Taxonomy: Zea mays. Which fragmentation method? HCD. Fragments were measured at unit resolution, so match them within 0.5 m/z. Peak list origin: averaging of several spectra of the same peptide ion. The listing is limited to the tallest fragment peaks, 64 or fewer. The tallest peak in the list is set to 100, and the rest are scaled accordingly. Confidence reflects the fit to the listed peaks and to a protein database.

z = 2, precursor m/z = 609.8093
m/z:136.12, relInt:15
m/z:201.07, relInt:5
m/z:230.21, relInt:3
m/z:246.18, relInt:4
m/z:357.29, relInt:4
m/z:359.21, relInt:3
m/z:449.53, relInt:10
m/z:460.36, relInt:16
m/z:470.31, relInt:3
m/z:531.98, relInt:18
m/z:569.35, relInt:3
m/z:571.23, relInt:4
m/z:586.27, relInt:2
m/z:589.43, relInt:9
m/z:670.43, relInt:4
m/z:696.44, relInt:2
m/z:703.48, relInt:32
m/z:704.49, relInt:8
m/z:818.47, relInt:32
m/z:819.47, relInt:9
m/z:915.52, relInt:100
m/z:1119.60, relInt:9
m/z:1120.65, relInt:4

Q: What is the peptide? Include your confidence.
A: VGFPDNEITAR
Posterior probability: 0.99

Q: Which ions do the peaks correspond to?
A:
ion	m/z
y8	915.52
y7	818.47
y6	703.48
y9 2+	531.98
y4	460.36
y8-H2O 2+	449.53
y7 iso1	819.47
y5	589.43
y10	1119.60
y6 iso1	704.49
y2	246.18
y5-H2O	571.23
y10 iso1	1120.65

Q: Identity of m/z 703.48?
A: The peak at m/z 703.48 is assigned to y6, which represents the last 6 residues (NEITAR), charge 1+.